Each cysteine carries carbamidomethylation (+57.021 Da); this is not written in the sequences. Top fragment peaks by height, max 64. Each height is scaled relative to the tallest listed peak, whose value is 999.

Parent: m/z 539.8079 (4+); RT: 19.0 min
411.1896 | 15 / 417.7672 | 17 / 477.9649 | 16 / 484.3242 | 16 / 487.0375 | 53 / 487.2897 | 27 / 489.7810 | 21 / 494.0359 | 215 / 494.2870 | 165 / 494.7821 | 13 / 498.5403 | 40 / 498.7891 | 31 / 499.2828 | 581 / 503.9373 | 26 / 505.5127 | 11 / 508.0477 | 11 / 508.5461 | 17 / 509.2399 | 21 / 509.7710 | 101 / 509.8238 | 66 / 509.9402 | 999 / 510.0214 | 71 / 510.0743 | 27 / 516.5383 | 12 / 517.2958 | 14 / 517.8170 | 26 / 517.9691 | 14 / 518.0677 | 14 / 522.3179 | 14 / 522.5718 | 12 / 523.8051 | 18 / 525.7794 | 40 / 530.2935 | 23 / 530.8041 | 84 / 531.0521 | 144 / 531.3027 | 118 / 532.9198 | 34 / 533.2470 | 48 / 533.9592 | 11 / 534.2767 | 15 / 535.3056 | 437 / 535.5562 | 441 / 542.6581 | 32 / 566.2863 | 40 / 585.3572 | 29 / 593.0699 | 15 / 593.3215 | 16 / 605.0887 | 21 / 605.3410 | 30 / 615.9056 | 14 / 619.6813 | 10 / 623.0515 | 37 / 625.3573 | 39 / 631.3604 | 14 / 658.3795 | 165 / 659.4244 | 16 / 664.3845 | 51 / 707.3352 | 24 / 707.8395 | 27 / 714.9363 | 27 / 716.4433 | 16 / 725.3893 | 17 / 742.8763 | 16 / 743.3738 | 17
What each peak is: 615.91 is y11^2 | 659.42 is y12^2 | 716.44 is y13^2 | 477.96 is y13^3 | 542.66 is y15^3 | 585.36 is y16^3 | 623.05 is y17^3 | 631.36 is b17^3 | 664.38 is b18^3 | 707.34 is b6-18 | 411.19 is b7-18^2 | 535.31 is precursor-18^4 | 535.56 is precursor-17^4
Best candidate: ECIKGHNSKLRKAAKGIVF (confidence 0.90)
Chemical formula: C95H162N30O25S; Intensity explained: 24%; Precursor neutral mass: 2155.202 Da; Order not shown by the fragments: E1-C2, G5-H6, K9-I17

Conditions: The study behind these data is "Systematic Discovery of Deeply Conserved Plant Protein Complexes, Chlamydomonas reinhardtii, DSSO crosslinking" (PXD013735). The sample originates from Chlamydomonas reinhardtii. Conditions of this sample: run type: fraction series; strain: UTEX 90; material: whole-cell native extract; treatment: DSSO crosslinking (0.5 mM, 1 hour); extract: size exclusion chromatography fraction of native extract; fraction: SEC fraction 15. The proteins were cleaved with chymotrypsin. The instrument was Orbitrap Fusion Lumos, and the fragmentation method was CID.